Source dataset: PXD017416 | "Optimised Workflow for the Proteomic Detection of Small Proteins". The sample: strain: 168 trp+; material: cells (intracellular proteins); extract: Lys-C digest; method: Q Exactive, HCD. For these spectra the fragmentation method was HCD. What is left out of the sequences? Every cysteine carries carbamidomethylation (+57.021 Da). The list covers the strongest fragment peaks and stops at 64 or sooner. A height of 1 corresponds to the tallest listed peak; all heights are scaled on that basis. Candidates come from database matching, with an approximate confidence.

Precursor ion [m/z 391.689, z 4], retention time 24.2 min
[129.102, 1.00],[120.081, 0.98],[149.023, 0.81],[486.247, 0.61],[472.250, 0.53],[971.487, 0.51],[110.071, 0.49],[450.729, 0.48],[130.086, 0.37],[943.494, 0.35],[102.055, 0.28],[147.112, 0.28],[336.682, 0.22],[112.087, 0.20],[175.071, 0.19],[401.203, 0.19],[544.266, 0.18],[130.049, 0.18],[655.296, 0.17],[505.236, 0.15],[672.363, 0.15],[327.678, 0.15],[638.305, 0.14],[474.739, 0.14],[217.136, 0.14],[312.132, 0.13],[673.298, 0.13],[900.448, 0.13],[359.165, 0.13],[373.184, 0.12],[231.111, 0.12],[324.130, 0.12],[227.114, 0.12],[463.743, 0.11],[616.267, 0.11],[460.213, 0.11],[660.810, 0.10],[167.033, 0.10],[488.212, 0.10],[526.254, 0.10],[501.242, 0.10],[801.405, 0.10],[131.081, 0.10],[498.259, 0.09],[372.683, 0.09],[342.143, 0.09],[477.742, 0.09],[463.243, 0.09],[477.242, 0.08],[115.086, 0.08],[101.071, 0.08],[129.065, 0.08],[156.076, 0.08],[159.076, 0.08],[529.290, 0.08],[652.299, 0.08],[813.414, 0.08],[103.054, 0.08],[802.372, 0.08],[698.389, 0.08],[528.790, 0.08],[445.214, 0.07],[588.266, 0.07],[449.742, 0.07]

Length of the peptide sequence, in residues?
Its length is 12 residues.

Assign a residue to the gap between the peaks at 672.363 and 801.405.
For a gap of 129.042, the match is glutamate (E), with residue mass 129.043.

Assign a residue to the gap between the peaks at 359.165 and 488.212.
The match is glutamate (E): gap 129.047, residue mass 129.043.

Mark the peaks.
147.11 y_1; 672.36 y_5; 336.68 y_5++; 801.41 y_6; 401.20 y_6++; 474.74 y_7++; 359.17 b_3; 488.21 b_4; 616.27 b_5; 129.10 y_1-H2O; 130.09 y_1-NH3; 327.68 y_5-H2O++; 342.14 b_3-NH3; 175.07 a_2; 460.21 a_4; 373.18 internal SRE; 501.24 internal SREQ; 526.25 internal MRTH; 101.07 Imm-Q; 102.06 Imm-E; 110.07 Imm-H; 112.09 Imm-R-NH3; 120.08 Imm-F

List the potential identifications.
#1 DSREQFEMRTHK - near certain

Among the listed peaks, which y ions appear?
y1, y5, y6 and y7.

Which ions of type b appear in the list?
b3, b4 and b5.

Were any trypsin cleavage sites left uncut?
After R3 and R9; 2 in total.